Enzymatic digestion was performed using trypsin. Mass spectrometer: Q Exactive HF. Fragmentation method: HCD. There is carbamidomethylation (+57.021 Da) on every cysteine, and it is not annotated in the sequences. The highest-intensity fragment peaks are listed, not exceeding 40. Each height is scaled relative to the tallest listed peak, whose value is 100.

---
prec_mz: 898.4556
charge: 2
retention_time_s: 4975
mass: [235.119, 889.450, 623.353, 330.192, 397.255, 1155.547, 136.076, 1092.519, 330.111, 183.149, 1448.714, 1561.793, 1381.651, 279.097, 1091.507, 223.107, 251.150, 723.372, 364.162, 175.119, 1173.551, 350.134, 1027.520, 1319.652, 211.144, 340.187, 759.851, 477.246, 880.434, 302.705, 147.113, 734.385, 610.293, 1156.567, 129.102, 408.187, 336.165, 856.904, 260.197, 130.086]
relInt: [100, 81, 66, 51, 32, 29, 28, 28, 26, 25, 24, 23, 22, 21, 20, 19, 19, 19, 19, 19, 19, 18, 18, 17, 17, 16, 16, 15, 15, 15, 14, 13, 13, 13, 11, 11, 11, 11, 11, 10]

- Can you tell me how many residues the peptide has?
  The peptide is 14 residues long.

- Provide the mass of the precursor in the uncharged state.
  1794.897 Da, the result of (m/z minus 1.00728) times 2.

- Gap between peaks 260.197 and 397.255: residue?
  Difference 137.058, in line with histidine (H) (residue mass 137.059).

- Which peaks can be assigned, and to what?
  y(1)	147.113
y(2)	260.197
y(3)	397.255
y(5)	623.353
y(10)	1319.652
y(11)	1448.714
y(12)	1561.793
b(2)	235.119
b(4)	477.246
b(9)	1173.551
y(1)-H2O	129.102
y(1)-NH3	130.086
y(6)-NH3	734.385
b(3)-H2O	330.192
b(9)-H2O	1155.547
b(11)-H2O	1381.651
b(12)-H2O 2+	759.851
precursor-H2O 2+	889.450
internal PL-CO	183.149
internal PL	211.144
internal HL	251.150
internal PLE	340.187
internal PEH	364.162
Imm-Y	136.076

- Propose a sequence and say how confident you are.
  1) HPLEYEYLQPEHLK	99%

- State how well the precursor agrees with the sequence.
  The computed m/z is 898.4543; the error is therefore +1.4 ppm.